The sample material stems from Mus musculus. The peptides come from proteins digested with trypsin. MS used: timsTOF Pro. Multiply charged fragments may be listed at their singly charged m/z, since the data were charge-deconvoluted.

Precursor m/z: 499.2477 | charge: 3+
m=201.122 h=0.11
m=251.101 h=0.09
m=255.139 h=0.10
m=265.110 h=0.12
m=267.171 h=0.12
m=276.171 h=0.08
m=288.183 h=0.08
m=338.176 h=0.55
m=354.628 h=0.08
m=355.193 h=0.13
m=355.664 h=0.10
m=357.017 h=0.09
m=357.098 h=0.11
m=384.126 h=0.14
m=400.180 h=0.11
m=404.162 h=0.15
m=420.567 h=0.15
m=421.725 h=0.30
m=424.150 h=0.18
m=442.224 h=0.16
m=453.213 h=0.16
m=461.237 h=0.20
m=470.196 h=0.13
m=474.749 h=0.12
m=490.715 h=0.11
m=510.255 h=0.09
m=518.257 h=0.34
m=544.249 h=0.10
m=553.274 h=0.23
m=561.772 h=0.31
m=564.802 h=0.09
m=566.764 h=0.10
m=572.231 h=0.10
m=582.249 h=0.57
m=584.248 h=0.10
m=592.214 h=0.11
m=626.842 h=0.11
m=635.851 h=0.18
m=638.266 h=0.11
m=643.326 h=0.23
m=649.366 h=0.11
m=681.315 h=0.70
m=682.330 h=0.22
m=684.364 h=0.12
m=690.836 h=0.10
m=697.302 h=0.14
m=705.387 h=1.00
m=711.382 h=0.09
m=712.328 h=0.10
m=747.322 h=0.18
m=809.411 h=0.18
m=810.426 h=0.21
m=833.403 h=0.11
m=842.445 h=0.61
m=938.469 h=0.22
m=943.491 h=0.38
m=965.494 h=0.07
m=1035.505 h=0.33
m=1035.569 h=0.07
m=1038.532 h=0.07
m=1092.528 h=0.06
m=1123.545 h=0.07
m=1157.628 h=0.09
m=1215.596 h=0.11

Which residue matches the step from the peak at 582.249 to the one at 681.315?
The residue mass of valine (V) is 99.068, which matches the gap of 99.066.

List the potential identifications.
{"PIYSPEKVEDYR": 0.90}

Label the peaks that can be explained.
355.193 int. PEK; 442.224 int. SPEK; 461.237 b4; 518.257 y8²⁺; 561.772 y9²⁺; 582.249 y4; 681.315 y5; 690.836 y11-H2O²⁺; 809.411 y6; 1035.505 y8

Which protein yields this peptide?
Unconventional myosin-Ib (Myo1b, P46735), residues 62 to 73.